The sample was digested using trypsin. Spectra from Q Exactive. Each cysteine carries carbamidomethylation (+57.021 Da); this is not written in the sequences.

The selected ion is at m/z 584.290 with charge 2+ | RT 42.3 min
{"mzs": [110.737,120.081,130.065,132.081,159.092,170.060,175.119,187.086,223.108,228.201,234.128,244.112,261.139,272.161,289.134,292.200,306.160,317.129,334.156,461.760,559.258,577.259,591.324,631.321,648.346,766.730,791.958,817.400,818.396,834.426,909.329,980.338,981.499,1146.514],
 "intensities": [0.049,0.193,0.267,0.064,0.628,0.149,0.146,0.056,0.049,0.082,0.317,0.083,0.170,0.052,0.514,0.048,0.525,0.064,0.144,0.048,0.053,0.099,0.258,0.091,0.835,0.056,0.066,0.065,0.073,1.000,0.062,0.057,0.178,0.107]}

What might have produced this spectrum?
WFWGPTAFR (0.99)

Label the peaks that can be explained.
m/z 120.08: imm. F
m/z 159.09: imm. W
m/z 175.12: y1
m/z 306.16: a2
m/z 334.16: b2
m/z 577.26: b4
m/z 591.32: y5
m/z 631.32: y6-17
m/z 648.35: y6
m/z 817.40: y7-17
m/z 834.43: y7
m/z 981.50: y8

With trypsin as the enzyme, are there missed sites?
Count: 0.

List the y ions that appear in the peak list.
y1, y5, y6, y7 and y8.

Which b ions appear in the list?
b2 and b4.

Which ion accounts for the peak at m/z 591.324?
The ion observed at m/z 591.324 is y5. It represents the last 5 residues (PTAFR), charge 1+.